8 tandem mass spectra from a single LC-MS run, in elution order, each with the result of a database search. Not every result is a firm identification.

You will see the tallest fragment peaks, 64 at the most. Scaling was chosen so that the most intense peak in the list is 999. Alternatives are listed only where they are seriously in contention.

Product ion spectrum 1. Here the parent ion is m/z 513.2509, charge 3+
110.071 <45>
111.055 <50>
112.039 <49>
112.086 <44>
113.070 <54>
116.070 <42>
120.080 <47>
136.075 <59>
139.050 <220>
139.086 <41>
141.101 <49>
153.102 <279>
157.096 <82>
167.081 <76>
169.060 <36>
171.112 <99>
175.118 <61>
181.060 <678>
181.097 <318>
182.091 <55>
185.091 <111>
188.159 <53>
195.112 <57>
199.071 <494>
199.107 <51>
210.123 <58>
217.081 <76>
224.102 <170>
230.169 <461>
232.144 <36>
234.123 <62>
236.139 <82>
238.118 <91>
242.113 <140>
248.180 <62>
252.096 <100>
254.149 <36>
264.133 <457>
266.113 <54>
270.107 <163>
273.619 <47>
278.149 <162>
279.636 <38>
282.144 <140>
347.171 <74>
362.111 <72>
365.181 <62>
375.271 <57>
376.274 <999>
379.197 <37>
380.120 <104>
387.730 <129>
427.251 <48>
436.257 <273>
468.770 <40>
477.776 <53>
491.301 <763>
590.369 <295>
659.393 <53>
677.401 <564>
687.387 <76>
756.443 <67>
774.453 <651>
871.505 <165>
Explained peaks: 376.274 is y1 +K[+229.1629] | 491.301 is y2 +D | 590.369 is y3 +V | 677.401 is y4 +S | 774.453 is y5 +P | 387.730 is y5²⁺ | 871.505 is y6 +P | 436.257 is y6²⁺ | 217.081 is b2 +[+42.0106]-SS | 659.393 is y4-H2O | 756.443 is y5-H2O | 427.251 is y6-H2O²⁺ | 477.776 is y7-H3PO4²⁺ | 199.071 is b2-H2O | 270.107 is b3-H2O | 157.096 is PS-CO internal | 167.081 is PS-H2O internal | 171.112 is PT-CO internal | 181.097 is PT-H2O internal | 185.091 is PS internal | 195.112 is PP internal | 199.107 is PT internal | 264.133 is PPS-H2O internal | 282.144 is PPS internal | 362.111 is PTT[+79.9663]-H2O internal | 380.120 is PTT[+79.9663] internal | 230.169 is intact tag
Leading candidate: [+42.0106]-SSAPTT[+79.9663]PPSVDK[+229.1629] (confidence 0.85) or [+42.0106]-SSAPT[+79.9663]TPPSVDK[+229.1629] (confidence 0.05)
Molecular formula: C60[13C]4H106N14[15N]O26P; Share of listed intensity explained: 67%; Order not fixed by the main ion series: S1-S2, A3-T6

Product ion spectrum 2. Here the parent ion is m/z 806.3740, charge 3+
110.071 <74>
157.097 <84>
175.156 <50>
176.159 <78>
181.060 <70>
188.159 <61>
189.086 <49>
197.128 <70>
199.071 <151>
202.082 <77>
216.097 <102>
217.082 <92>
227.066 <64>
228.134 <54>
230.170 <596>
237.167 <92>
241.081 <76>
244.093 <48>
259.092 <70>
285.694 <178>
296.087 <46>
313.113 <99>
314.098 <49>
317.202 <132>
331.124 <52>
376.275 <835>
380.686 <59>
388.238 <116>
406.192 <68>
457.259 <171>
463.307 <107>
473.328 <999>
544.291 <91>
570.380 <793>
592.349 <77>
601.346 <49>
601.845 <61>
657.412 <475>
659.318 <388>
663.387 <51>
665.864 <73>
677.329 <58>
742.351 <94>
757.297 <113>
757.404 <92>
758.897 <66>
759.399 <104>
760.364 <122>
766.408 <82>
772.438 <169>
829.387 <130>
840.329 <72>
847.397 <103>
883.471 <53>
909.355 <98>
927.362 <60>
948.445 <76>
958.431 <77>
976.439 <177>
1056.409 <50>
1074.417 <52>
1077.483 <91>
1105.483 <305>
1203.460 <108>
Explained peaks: 376.275 is y1 +K[+229.1629] | 473.328 is y2 +P | 237.167 is y2²⁺ | 570.380 is y3 +P | 285.694 is y3²⁺ | 657.412 is y4 +S | 772.438 is y5 +D | 317.202 is b1 +[+229.1629]-S | 388.238 is b2 +A | 757.297 is b5 +S[+79.9663]SD | 1074.417 is b8 +TSE | 1203.460 is b9 +E | 883.471 is y6-NH3 | 457.259 is b3-H3PO4 | 544.291 is b4-H3PO4 | 659.318 is b5-H3PO4 | 760.364 is b6-H3PO4 | 840.329 is b6-H2O | 847.397 is b7-H3PO4 | 927.362 is b7-H2O | 976.439 is b8-H3PO4 | 1056.409 is b8-H2O | 1105.483 is b9-H3PO4 | 189.086 is TS internal | 199.071 is DT-H2O internal | 202.082 is NS internal | 216.097 is SQ internal | 217.082 is DT internal | 228.134 is LN internal | 241.081 is EE-H2O internal | 244.093 is QD internal | 259.092 is EE internal | 313.113 is SQD-H2O internal | 331.124 is SQD internal | 230.170 is intact tag
Leading candidate: [+229.1629]-SAS[+79.9663]SDTSEELNSQDSPPK[+229.1629] (confidence 0.75) or [+229.1629]-SASS[+79.9663]DTSEELNSQDSPPK[+229.1629] (confidence 0.20)

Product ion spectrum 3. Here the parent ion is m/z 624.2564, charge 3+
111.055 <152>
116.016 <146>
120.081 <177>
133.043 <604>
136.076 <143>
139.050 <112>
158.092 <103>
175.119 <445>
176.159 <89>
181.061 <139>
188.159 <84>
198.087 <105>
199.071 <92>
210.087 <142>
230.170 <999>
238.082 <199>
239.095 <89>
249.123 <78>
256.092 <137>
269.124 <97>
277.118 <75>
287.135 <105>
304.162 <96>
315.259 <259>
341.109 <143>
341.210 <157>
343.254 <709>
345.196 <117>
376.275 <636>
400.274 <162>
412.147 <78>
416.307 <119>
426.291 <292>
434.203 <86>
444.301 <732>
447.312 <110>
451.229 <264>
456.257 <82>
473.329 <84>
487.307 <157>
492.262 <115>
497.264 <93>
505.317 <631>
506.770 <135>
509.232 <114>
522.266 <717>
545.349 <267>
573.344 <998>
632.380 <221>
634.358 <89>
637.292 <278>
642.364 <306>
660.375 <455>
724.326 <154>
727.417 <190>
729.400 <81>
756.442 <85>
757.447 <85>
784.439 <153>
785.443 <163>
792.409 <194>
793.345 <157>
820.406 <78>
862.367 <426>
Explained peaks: 175.119 is y1 +R | 304.162 is y2 +E | 451.229 is y3 +F | 522.266 is y4 +A | 637.292 is y5 +D | 724.326 is y6 +S | 343.254 is b1 +[+229.1629]-L | 444.301 is b2 +T | 573.344 is b3 +E | 660.375 is b4 +S | 820.406 is b5 +C[+57.0215] | 158.092 is y1-NH3 | 287.135 is y2-NH3 | 434.203 is y3-NH3 | 793.345 is y7-H3PO4 | 426.291 is b2-H2O | 642.364 is b4-H2O | 315.259 is a1 | 416.307 is a2 | 545.349 is a3 | 632.380 is a4 | 792.409 is a5 | 249.123 is FE-CO internal | 277.118 is FE internal | 120.081 is immonium F | 133.043 is immonium C(cam) | 230.170 is intact tag
Leading candidate: [+229.1629]-LTESC[+57.0215]C[+57.0215]S[+79.9663]SDAFER (confidence 0.95)
Molecular formula: C69[13C]4H117N19[15N]O31PS2; Share of listed intensity explained: 61%; Order not fixed by the main ion series: C6-S7

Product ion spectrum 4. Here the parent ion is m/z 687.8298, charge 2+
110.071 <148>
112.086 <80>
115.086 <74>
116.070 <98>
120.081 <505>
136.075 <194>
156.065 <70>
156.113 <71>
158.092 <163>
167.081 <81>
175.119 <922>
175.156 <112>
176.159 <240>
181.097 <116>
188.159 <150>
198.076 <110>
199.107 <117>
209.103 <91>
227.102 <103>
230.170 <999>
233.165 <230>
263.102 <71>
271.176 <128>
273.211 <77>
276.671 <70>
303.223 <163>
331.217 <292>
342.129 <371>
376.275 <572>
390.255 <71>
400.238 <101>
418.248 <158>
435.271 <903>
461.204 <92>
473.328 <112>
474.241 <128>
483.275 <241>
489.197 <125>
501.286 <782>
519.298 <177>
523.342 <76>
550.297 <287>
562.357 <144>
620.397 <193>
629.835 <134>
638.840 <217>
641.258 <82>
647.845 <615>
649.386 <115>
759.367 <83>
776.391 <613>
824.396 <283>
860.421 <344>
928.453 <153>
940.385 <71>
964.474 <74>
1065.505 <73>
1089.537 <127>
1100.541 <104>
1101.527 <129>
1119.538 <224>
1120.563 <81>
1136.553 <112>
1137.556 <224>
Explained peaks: 175.119 is y1 +R | 435.271 is y3 +FI | 550.297 is y4 +D | 776.391 is y6 +PE | 331.217 is b1 +[+229.1629]-T | 418.248 is b2 +S | 940.385 is b6 | 158.092 is y1-NH3 | 271.176 is y2-NH3 | 759.367 is y6-NH3 | 400.238 is b2-H2O | 501.286 is b3-H3PO4 | 303.223 is a1 | 390.255 is a2 | 638.840 is precursor-H3PO4²⁺ | 342.129 is PED internal | 489.197 is PEDF internal | 112.086 is immonium R-NH3 | 120.081 is immonium F | 230.170 is intact tag
Leading candidate: [+229.1629]-TST[+79.9663]PEDFIR (confidence 0.95)
Molecular formula: C54[13C]4H93N13[15N]O22P; Share of listed intensity explained: 51%; Order not fixed by the main ion series: P4-E5, F7-I8

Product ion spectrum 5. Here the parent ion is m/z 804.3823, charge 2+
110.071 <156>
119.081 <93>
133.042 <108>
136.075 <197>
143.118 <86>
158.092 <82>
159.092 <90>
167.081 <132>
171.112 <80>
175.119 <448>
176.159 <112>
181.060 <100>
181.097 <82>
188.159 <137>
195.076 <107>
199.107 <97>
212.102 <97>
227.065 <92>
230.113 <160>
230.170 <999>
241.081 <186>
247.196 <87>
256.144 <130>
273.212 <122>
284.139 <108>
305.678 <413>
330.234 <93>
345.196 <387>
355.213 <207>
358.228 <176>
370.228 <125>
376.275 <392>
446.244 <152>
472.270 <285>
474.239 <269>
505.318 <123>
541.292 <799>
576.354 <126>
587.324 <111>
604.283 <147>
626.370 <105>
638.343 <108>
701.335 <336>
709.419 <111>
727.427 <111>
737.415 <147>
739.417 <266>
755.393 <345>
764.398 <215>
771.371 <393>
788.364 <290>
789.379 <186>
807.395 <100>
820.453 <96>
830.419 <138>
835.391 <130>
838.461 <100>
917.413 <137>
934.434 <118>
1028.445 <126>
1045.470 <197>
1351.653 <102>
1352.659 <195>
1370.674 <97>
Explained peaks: 376.275 is y1 +K[+229.1629] | 505.318 is y2 +E | 576.354 is y3 +A | 739.417 is y4 +Y | 345.196 is b1 +[+229.1629]-D | 474.239 is b2 +E | 587.324 is b3 +L | 771.371 is b5-H3PO4 | 934.434 is b6-H3PO4 | 446.244 is a2 | 755.393 is precursor-H3PO4²⁺ | 136.075 is immonium Y | 230.170 is intact tag
Leading candidate: [+229.1629]-DELS[+79.9663]DYAEK[+229.1629] (confidence 0.99)
Molecular formula: C61[13C]8H109N12[15N]2O27P; Share of listed intensity explained: 32%; Order not fixed by the main ion series: S4-D5

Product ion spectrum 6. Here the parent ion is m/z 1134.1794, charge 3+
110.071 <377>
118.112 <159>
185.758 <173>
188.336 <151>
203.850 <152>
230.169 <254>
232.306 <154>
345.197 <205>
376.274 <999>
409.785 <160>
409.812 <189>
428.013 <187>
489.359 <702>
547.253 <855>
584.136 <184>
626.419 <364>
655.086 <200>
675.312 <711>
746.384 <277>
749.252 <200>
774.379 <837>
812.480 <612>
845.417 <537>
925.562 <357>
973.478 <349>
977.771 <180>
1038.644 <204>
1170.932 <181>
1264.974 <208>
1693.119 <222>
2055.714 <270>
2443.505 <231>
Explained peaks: 376.274 is y1 +K[+229.1629] | 489.359 is y2 +I | 626.419 is y3 +H | 812.480 is y5 +GE | 925.562 is y6 +L | 1038.644 is y7 +L | 345.197 is b1 +[+229.1629]-D | 547.253 is b3 +SD | 675.312 is b4 +Q | 774.379 is b5 +V | 845.417 is b6 +A | 973.478 is b7 +Q | 746.384 is a5 | 110.071 is immonium H | 230.169 is intact tag
Leading candidate: [+229.1629]-DSDQVAQS[+79.9663]DGEES[+79.9663]PAAEEQLLGEHIK[+229.1629] (confidence 0.90)
Molecular formula: C130[13C]8H222N34[15N]2O59P2; Share of listed intensity explained: 70%; Order not fixed by the main ion series: S2-D3, S8-Q19, G22-E23

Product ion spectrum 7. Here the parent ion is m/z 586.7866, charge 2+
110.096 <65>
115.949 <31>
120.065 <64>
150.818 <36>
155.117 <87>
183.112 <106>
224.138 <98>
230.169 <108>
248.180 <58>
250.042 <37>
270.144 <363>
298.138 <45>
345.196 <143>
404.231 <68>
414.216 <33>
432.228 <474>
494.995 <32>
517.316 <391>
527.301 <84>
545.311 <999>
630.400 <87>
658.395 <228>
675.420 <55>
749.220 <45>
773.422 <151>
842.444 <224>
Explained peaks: 120.065 is y1 +T | 345.196 is b1 +[+229.1629]-D | 432.228 is b2 +S | 545.311 is b3 +L | 658.395 is b4 +I | 773.422 is b5 +D | 414.216 is b2-H2O | 527.301 is b3-H2O | 842.444 is b6-H3PO4 | 404.231 is a2 | 517.316 is a3 | 630.400 is a4 | 230.169 is intact tag
Leading candidate: [+229.1629]-DSLIDS[+79.9663]LT (confidence 0.98)
Molecular formula: C44[13C]4H83N9[15N]O21P; Share of listed intensity explained: 74%; Order not fixed by the main ion series: S6-L7

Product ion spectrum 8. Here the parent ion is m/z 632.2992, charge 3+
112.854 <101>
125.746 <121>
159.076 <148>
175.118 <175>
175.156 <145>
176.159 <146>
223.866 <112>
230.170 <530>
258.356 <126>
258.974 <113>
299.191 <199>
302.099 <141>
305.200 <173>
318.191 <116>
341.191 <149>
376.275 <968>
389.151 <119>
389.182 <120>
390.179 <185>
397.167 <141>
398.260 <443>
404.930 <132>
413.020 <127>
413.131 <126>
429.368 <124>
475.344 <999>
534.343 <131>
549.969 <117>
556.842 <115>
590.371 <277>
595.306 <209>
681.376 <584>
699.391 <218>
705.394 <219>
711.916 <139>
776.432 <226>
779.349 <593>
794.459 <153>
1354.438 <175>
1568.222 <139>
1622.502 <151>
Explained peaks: 376.275 is y1 +K[+229.1629] | 475.344 is y2 +V | 590.371 is y3 +D | 705.394 is y4 +D | 776.432 is y5 +A | 397.167 is b1 +[+229.1629]-S[+79.9663] | 595.306 is b3 +VV | 398.260 is b2-H3PO4 | 779.349 is b5-H3PO4 | 302.099 is ADD internal | 230.170 is intact tag
Leading candidate: [+229.1629]-S[+79.9663]VVS[+79.9663]DLEADDVK[+229.1629] (confidence 0.99)
Molecular formula: C69[13C]8H131N15[15N]2O33P2; Share of listed intensity explained: 50%; Order not fixed by the main ion series: S4-E7

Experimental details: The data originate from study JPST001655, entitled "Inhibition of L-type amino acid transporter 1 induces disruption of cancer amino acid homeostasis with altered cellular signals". Sample species: Homo sapiens. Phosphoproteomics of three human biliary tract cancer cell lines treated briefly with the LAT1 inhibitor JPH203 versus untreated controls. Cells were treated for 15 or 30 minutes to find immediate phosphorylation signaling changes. Experimental condition: material: biliary tract cancer cells; strain: KKU-100; time: 30 min; extract: Fe(III)-IMAC phosphopeptide enrichment. Proteolysis was carried out with trypsin. MS instrument: Q Exactive.